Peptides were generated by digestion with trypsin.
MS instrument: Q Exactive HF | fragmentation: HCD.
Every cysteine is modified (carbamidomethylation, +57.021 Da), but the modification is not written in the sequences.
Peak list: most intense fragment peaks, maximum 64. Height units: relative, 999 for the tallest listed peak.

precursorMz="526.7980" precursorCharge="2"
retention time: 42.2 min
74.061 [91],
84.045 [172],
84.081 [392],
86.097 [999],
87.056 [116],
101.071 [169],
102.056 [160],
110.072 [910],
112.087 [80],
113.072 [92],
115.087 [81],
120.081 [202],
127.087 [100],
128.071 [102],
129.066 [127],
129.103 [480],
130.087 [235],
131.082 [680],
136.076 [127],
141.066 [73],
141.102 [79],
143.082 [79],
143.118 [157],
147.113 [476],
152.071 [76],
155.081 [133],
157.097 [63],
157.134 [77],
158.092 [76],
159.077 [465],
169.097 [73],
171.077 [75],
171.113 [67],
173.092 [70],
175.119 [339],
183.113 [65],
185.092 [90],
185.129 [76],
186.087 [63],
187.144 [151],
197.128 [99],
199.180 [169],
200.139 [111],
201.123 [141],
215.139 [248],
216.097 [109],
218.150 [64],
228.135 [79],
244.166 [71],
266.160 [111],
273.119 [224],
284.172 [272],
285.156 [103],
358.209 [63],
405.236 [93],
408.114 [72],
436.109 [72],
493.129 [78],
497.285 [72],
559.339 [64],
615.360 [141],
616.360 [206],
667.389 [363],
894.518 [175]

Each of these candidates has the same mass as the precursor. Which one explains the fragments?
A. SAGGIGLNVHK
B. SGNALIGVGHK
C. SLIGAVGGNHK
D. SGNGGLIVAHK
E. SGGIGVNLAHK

Selected: A, SAGGIGLNVHK. For the b and y ions, the match counts are 8 for A, 3 for B, 3 for C, 2 for D and 2 for E.

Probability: 99%
Peak assignments: 84.08 = immonium K-17, 86.10 = immonium L/I, 87.06 = immonium N, 101.07 = int AG-28, 110.07 = immonium H, 129.07 = int AG, 129.10 = y1-18, 130.09 = y1-17, 131.08 = a2, 141.07 = b2-18, 143.12 = int GI-28, 147.11 = y1, 159.08 = b2, 171.11 = int GI, 186.09 = int AGG, 200.14 = int LN-28, 216.10 = b3, 228.14 = int LN, 266.16 = y2-18, 273.12 = b4, 284.17 = y2, 285.16 = int GLN, 497.29 = y4, 667.39 = y6, 894.52 = y9